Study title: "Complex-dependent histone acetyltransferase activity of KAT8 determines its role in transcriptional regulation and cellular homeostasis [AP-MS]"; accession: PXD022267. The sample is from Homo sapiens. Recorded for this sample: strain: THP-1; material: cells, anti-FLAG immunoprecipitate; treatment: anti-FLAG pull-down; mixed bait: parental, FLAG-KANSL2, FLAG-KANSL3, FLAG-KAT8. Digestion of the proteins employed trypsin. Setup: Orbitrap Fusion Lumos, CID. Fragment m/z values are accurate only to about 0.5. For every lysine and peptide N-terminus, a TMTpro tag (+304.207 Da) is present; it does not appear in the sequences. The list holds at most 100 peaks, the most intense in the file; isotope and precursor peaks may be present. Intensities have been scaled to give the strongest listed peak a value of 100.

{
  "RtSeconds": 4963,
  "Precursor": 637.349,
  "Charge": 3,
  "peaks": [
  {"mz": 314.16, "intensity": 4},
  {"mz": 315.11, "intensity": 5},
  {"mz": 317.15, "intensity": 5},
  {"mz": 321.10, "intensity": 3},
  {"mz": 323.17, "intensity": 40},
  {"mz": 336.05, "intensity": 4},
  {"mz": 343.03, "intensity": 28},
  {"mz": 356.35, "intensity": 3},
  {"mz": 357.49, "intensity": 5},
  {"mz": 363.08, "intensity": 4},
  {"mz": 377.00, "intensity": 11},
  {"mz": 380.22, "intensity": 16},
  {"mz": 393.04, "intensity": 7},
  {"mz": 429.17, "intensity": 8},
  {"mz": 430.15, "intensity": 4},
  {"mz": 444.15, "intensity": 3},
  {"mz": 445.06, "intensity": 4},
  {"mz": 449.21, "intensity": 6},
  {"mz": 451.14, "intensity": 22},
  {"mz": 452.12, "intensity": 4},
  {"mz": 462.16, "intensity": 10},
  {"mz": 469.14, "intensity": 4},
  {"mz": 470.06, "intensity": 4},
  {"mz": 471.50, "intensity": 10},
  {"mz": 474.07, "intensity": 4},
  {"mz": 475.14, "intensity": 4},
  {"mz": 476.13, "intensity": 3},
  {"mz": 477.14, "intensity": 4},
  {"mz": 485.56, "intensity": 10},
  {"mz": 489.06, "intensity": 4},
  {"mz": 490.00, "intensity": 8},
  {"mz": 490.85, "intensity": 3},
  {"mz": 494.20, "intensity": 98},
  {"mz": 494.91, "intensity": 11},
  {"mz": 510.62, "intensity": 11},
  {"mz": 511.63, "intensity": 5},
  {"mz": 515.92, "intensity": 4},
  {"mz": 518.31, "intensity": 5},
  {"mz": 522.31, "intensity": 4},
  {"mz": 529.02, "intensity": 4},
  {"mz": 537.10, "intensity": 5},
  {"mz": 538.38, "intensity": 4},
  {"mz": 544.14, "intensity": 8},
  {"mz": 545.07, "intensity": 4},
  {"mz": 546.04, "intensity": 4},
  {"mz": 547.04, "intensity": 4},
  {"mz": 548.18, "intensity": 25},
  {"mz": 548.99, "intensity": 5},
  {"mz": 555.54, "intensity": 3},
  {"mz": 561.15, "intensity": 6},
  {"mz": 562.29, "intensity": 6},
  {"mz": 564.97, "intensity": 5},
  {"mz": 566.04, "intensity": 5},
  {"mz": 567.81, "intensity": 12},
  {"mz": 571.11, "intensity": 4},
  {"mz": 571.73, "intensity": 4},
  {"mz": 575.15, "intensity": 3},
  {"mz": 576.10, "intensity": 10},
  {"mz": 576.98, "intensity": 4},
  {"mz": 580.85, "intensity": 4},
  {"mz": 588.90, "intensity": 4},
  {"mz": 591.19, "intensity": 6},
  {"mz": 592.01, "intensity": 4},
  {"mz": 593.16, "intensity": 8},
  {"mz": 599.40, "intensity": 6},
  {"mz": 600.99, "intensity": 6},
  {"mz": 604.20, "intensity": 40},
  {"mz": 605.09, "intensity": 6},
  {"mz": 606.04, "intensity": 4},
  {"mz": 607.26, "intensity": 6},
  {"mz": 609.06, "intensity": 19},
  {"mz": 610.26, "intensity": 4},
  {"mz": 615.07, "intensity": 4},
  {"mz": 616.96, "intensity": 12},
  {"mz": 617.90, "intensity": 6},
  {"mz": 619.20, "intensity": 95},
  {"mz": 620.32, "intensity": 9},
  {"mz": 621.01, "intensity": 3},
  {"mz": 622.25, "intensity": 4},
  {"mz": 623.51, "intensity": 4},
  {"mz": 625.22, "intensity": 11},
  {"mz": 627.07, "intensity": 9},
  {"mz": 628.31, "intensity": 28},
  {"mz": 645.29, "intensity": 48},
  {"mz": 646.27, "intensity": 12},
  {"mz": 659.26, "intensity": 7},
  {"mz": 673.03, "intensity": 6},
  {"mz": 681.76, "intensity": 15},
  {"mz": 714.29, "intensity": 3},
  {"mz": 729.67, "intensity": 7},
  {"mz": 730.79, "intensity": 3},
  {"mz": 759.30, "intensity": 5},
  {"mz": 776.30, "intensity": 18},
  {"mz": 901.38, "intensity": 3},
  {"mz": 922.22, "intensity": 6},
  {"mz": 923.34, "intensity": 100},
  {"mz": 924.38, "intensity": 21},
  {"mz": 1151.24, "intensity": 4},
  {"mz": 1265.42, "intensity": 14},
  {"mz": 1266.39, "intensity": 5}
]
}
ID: EDQVFPMNPPK
Probability correct: 0.99
Chemical formula: C74[13C]14H138N16[15N]4O24S
Share of listed intensity explained: 47%
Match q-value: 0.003
Species: Homo sapiens
Precursor neutral mass: 1909.025 Da
Order not fixed by the main ion series: E1-V4
Peak assignments: y_3^2 at 323.17, y_4^2 at 380.22, y_1 at 451.14, y_1 13C at 452.12, b_5^2 at 462.16, y_6^2 at 494.20, b_6^2 at 510.62, y_2 at 548.18, y_2 13C at 548.99, y_7^2 at 567.81, b_7^2 at 576.10, y_3-17 at 628.31, y_3 at 645.29, y_3 13C at 646.27, b_9^2 or y_9^2 at 681.76, b_4 at 776.30, b_5 at 923.34, b_5 13C at 924.38, b_8 at 1265.42, b_8 13C at 1266.39